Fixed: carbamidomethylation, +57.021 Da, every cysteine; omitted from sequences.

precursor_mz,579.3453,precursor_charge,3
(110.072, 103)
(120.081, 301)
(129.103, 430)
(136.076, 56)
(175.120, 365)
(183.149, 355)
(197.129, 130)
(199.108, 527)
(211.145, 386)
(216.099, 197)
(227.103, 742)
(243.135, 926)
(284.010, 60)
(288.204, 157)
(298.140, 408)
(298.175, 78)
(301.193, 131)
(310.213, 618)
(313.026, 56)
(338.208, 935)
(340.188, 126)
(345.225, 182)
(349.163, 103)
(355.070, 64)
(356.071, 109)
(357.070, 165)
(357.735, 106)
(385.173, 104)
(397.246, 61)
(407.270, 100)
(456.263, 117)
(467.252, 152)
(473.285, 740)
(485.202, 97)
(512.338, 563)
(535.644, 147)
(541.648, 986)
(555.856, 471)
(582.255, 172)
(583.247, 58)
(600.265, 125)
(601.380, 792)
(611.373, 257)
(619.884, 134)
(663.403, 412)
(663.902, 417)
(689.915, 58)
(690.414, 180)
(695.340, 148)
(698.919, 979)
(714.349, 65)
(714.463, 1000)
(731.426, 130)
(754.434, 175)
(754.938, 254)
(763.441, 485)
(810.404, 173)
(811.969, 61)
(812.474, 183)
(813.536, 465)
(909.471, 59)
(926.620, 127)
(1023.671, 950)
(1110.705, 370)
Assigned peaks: y1 (175.120); a2 (183.149); PE-CO internal (199.108); b2 (211.145); SQ internal (216.099); PE internal (227.103); PEA internal (298.140); SPL internal (298.175); y5(2+) (301.193); PLV internal (310.213); b3 (340.188); y3 (345.225); y6(2+) (357.735); PEAS internal (385.173); SPLV internal (397.246); y7(2+) (407.270); y4-NH3 (456.263); y4 (473.285); y9(2+) (512.338); y15(3+) (541.648); y10(2+) (555.856); PEASQS internal (600.265); y5 (601.380); y11-NH3(2+) (611.373); y11(2+) (619.884); y12(2+) (663.403); y12(2+)+i (663.902); y13-H2O(2+) (689.915); b7-H2O (695.340); y13(2+) (698.919); y6 (714.463); y14-H2O(2+) (754.434); y14-H2O(2+)+i (754.938); y14(2+) (763.441); b8 (810.404); y15(2+) (811.969); y7 (813.536); y8 (926.620); y9 (1023.671); y10 (1110.705)
Potential peptides:
1) LPEASQSPLVLKQAVR (near certain)
Mods: none; Calculated mass: 1734.9992 Da; Bond coverage: 14 of 15

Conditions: Taxon: Homo sapiens. Enzyme: trypsin. These are HCD spectra.